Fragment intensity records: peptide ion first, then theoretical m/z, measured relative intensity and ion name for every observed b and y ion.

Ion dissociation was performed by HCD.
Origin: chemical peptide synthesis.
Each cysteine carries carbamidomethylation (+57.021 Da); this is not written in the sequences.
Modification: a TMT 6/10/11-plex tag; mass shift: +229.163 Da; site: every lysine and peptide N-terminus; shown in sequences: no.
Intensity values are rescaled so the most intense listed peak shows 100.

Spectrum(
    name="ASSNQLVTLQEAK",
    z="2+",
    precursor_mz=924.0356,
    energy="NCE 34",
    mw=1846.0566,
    peaks=[
    (301.207,63,"b1"),
    (376.276,92,"y1"),
    (388.239,36,"b2"),
    (447.313,100,"y2"),
    (475.271,26,"b3"),
    (576.355,50,"y3"),
    (589.314,31,"b4"),
    (704.414,55,"y4"),
    (717.373,66,"b5"),
    (817.498,34,"y5"),
    (830.457,76,"b6"),
    (918.546,86,"y6"),
    (929.525,77,"b7"),
    (1017.614,40,"y7"),
    (1030.573,29,"b8"),
    (1130.698,19,"y8"),
    (1143.657,18,"b9"),
    (1258.757,7,"y9"),
    (1271.716,12,"b10"),
    (1372.800,7,"y10"),
    (1400.758,12,"b11"),
    (1459.832,4,"y11"),
    (1471.795,5,"b12"),
    (1546.864,6,"y12")
]
)

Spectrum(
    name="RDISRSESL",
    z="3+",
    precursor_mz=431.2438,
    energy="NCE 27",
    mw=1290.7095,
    peaks=[
    (132.102,39,"y1"),
    (193.639,13,"b1++"),
    (219.134,29,"y2"),
    (251.153,100,"b2++"),
    (351.211,3,"b4++"),
    (429.261,4,"b5++"),
    (472.777,3,"b6++"),
    (537.299,4,"b7++"),
    (678.342,13,"y6"),
    (791.426,21,"y7"),
    (906.453,3,"y8")
]
)

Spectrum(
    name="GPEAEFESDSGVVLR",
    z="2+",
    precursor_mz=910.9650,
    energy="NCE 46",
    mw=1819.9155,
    peaks=[
    (175.119,100,"y1"),
    (287.192,46,"b1"),
    (288.203,17,"y2"),
    (384.244,6,"b2"),
    (387.271,9,"y3"),
    (486.340,2,"y4"),
    (513.287,60,"b3"),
    (543.361,9,"y5"),
    (584.324,37,"b4"),
    (630.393,75,"y6"),
    (713.367,77,"b5"),
    (745.420,3,"y7"),
    (832.452,19,"y8"),
    (860.435,21,"b6"),
    (961.495,8,"y9"),
    (989.478,12,"b7"),
    (1076.510,3,"b8"),
    (1108.563,5,"y10"),
    (1191.537,8,"b9"),
    (1237.606,1,"y11"),
    (1278.569,4,"b10"),
    (1308.643,3,"y12"),
    (1335.590,5,"b11")
]
)

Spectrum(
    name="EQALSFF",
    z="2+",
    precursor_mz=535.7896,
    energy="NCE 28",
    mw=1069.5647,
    peaks=[
    (166.086,44,"y1"),
    (313.155,45,"y2"),
    (400.187,4,"y3"),
    (487.271,9,"b2"),
    (558.308,48,"b3"),
    (671.393,60,"b4"),
    (758.425,100,"b5"),
    (905.493,32,"b6")
]
)